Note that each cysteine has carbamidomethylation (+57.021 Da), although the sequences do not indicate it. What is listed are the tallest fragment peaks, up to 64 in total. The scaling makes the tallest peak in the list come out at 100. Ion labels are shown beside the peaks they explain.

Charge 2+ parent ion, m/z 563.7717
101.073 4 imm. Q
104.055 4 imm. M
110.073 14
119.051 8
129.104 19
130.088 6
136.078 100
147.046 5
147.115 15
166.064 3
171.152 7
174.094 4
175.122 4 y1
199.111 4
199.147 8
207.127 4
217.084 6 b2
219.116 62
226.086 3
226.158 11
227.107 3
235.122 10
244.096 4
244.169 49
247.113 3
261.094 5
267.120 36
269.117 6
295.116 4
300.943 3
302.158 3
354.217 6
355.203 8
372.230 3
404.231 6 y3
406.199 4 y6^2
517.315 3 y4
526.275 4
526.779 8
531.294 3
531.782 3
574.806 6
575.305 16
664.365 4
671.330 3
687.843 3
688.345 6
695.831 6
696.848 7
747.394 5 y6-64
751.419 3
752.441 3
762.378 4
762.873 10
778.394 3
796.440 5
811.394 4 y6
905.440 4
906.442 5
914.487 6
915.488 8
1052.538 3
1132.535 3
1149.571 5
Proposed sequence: TDVM(ox)M(ox)ITQR (90%)
Monoisotopic mass: 1125.5158 Da | Precursor error: +11.5 ppm | Bonds covered: 5 of 8 | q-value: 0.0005 | Organism: Carnobacterium divergens | Residues whose order the peaks leave open: T1-D2, T7-Q8

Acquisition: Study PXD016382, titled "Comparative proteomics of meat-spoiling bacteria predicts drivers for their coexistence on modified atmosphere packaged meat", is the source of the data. Conditions of this sample: material: bacterial cells; medium: meat simulation medium; time: exponential growth phase. Digestion protease: trypsin. Mass spectrometer: Q Exactive HF-X. Fragmentation method: HCD.